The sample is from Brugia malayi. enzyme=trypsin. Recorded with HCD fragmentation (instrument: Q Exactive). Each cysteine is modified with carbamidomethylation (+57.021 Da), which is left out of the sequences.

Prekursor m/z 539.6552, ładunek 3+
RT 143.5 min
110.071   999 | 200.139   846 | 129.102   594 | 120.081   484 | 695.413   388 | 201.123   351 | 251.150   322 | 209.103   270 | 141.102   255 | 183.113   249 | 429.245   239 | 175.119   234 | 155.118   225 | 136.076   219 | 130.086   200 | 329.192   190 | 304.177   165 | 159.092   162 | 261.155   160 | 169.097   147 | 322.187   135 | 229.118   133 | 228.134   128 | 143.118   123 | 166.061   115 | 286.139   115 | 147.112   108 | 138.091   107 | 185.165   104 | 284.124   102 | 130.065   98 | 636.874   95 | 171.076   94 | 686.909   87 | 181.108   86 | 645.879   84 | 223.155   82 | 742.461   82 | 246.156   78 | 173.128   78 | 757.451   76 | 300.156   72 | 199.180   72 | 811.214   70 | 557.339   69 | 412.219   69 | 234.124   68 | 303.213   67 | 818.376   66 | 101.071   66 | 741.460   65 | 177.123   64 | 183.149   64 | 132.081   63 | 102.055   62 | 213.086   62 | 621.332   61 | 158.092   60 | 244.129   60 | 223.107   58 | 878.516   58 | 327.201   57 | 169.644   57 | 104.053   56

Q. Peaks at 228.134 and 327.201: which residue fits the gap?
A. Gap 99.067: valine (V), residue mass 99.068.

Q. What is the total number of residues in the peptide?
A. The peptide is 15 residues long.

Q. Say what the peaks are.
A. 102.06 [imm. E] | 110.07 [imm. H] | 129.10 [y(1)-H2O] | 130.09 [y(1)-NH3] | 147.11 [y(1)] | 200.14 [a(2)] | 228.13 [b(2)] | 244.13 [y(2)-NH3] | 261.16 [y(2)] | 286.14 [int. VEG] | 300.16 [int. EGI] | 322.19 [int. LHA] | 327.20 [b(3)] | 412.22 [y(4)-NH3] | 429.25 [y(4)] | 557.34 [y(5)] | 636.87 [y(12)-H2O++] | 645.88 [y(12)++] | 695.41 [y(13)++] | 741.46 [y(7)] | 878.52 [y(8)]

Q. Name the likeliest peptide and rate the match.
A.
* NLVEGILHAIKPANK	very high, 99%

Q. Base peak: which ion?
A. What appears at m/z 110.071 is imm. H, namely the immonium ion of histidine.

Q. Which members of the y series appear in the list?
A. y1, y2, y4, y5, y7, y8, y12 and y13.